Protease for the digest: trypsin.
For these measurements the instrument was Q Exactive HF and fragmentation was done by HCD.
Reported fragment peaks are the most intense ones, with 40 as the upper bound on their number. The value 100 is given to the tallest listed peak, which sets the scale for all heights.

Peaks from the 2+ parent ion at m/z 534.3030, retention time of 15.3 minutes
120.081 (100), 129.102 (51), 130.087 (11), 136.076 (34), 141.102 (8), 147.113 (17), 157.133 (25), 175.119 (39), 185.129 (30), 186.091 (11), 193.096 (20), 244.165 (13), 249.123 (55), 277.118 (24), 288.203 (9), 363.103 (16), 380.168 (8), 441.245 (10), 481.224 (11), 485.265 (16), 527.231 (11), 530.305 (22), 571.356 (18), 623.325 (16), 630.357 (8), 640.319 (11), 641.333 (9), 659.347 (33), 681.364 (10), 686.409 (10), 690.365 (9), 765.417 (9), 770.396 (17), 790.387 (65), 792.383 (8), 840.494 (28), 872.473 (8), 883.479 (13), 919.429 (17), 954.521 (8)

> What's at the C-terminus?
Lysine, i.e. K.

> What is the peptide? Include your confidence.
1. IALFGNHAPK | near certain, 99%

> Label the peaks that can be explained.
147.113 = y1+ | 244.165 = y2+ | 623.325 = y6+ | 770.396 = y7+ | 883.479 = y8+ | 954.521 = y9+ | 185.129 = b2+ | 129.102 = y1-H2O+ | 130.087 = y1-NH3+ | 157.133 = a2+ | 380.168 = int. GNHA | 120.081 = imm. F
Apparently also in the isolation window: FEMEQNLR/2 at m/z 533.75, with 175.119 = y1+ | 277.118 = b2+ | 288.203 = y2+ | 530.305 = y4+ | 659.347 = y5+ | 790.387 = y6+ | 919.429 = y7+